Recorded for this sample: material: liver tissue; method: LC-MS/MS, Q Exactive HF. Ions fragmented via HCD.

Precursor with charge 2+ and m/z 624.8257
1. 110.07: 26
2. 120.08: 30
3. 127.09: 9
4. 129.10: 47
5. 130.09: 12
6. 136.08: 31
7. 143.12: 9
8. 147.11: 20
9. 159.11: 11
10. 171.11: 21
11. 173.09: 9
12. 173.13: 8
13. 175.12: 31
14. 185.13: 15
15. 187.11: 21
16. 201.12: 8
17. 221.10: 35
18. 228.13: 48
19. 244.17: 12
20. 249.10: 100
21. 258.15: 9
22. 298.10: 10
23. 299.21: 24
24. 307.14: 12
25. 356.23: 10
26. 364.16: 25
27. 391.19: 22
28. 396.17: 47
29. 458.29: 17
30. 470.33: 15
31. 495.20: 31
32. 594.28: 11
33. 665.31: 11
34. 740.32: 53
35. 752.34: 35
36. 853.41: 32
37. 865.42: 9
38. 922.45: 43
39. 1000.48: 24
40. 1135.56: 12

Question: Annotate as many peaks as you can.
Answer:
m/z 147.11: y1
m/z 307.14: y2
m/z 364.16: y3
m/z 495.20: y4
m/z 594.28: y5
m/z 665.31: y6
m/z 752.34: y7
m/z 865.42: y8
m/z 922.45: y9
m/z 1135.56: y12
m/z 171.11: b2
m/z 228.13: b3
m/z 129.10: y1-18
m/z 130.09: y1-17
m/z 143.12: a2
m/z 258.15: internal GLS

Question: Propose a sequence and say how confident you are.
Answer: LGGVGLSAVMGC[Carbamidomethyl]K
How sure: firm